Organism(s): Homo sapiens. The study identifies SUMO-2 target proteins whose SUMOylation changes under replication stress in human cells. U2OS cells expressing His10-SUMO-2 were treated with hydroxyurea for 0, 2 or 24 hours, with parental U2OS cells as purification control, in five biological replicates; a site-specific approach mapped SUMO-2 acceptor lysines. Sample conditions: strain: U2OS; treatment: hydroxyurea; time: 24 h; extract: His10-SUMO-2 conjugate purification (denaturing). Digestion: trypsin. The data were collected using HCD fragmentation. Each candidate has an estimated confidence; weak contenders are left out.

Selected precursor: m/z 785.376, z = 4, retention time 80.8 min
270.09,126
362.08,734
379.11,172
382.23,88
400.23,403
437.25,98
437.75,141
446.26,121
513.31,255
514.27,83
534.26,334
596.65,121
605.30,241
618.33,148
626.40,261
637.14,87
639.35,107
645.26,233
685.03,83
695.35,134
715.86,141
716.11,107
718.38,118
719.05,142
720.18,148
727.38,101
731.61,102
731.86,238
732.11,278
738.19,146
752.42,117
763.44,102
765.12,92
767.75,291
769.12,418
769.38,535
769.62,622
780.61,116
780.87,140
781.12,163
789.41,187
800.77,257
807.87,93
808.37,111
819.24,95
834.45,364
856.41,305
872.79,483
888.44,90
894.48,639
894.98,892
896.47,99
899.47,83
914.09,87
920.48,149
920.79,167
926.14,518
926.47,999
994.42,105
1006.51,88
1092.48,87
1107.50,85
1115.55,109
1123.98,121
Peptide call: C[Carbamidomethyl]AMC[Carbamidomethyl]DTVFTHKPLLSSHFDQHLLPQR, probability 90%
Elemental formula: C137H212N40O39S3 | Backbone bonds with an ion: 14 of 25 | Species: Homo sapiens | Observed mass: 3137.475 Da | Order taken from the database: C1-M3, F8-T9, P12-L13, L14-D19, P24-R26
Explained peaks: 400.23 is y(3), 513.31 is y(4), 626.40 is y(5), 382.23 is y(6) 2+, 446.26 is y(7) 2+, 789.41 is y(13) 2+, 894.48 is y(15) 2+, 596.65 is y(15) 3+, 639.35 is y(16) 3+, 685.03 is y(17) 3+, 767.75 is y(19) 3+, 800.77 is y(20) 3+, 834.45 is y(21) 3+, 872.79 is y(22) 3+, 926.14 is y(23) 3+, 437.75 is y(7)-NH3 2+, 780.87 is precursor-H2O 4+, 781.12 is precursor-NH3 4+, 894.98 is y(15) 2+ M+1, 926.47 is y(23) 3+ M+1